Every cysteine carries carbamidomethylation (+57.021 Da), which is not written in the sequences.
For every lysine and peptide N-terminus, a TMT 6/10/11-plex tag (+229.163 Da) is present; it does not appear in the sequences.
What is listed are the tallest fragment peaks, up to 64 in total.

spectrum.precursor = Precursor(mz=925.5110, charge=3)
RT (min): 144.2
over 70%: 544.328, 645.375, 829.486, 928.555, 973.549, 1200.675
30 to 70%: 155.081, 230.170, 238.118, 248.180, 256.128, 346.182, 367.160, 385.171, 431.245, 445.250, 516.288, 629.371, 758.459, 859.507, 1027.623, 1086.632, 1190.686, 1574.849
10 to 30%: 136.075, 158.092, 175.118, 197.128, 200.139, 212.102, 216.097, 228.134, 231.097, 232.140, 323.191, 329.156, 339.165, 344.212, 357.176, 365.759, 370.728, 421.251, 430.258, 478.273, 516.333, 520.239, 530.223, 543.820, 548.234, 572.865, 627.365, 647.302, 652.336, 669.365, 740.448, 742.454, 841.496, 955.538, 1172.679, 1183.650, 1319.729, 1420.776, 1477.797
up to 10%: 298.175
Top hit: NSITLTNLNPGTEYVVSIIAVNGR (very high)
Mods: only the fixed ones; Precursor mass error: -2.4 ppm; Matched intensity: 84%; Bonds covered: 23 of 23; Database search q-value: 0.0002; From protein: Fibronectin (Fn1, P11276); Protein's organism: Mus musculus
Explained peaks: imm(Y) 136.075 | internal PG 155.081 | y1-NH3 158.092 | y1 175.118 | internal NL-CO 200.139 | internal NP 212.102 | internal TN 216.097 | internal NL 228.134 | intact tag 230.170 | internal TE 231.097 | y2 232.140 | internal PGT-H2O 238.118 | internal PGT 256.128 | y3-NH3 329.156 | b1 344.212 | y3 346.182 | internal PGTE 385.171 | b2 431.245 | y4 445.250 | y5 516.288 | a3 516.333 | b3 544.328 | internal PGTEY 548.234 | b4-H2O 627.365 | y6 629.371 | b4 645.375 | internal PGTEYV 647.302 | b5-H2O 740.448 | y7 742.454 | b5 758.459 | y8 829.486 | b6-H2O 841.496 | b6 859.507 | y9 928.555 | b7-H2O 955.538 | b7 973.549 | y10 1027.623 | b8 1086.632 | y11-H2O 1172.679 | b9-NH3 1183.650 | y11 1190.686 | b9 1200.675 | y12 1319.729 | y13 1420.776 | y14 1477.797 | y15 1574.849

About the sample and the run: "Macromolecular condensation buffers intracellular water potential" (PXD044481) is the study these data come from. The sample analysed here came from Mus musculus. Sample conditions: material: primary lung fibroblasts; tmt channels: control, hypoosmotic, hyperosmotic, low temperature, high temperature (duplicates) mixed in one run. The digesting enzyme was trypsin. Which instrument and fragmentation? Q Exactive and HCD.